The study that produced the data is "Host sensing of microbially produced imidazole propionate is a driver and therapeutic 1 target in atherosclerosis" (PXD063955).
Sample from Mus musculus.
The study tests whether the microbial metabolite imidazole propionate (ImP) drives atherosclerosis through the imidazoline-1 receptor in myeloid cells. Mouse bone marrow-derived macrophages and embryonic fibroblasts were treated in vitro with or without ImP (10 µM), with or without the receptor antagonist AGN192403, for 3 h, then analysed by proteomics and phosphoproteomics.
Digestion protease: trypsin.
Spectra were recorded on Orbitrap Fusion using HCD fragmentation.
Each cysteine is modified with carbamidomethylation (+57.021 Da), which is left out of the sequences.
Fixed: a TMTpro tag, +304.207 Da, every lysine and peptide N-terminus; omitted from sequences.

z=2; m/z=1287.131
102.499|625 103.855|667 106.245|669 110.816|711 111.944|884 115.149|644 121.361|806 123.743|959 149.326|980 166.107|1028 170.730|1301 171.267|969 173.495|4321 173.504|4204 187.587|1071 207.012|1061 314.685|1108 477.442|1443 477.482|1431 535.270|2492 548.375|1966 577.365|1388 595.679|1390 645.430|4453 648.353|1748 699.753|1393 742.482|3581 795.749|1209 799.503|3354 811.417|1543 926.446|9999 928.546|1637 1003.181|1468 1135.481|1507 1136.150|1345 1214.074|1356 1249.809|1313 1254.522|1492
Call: DDLYDPSYQDEEGPPPK (good, 85%) or anything else (speculative, 15%)
Mods: only the fixed ones; Molecular formula: C102[13C]14H171N21[15N]4O40; Calculated monoisotopic mass: 2572.2466 Da; Matched intensity: 44%; Bond coverage: 9 of 16
Peak annotations: {"535.270": "b2", "548.375": "y2", "645.430": "y3", "648.353": "b3", "742.482": "y4", "799.503": "y5", "811.417": "b4", "926.446": "b5", "928.546": "y6"}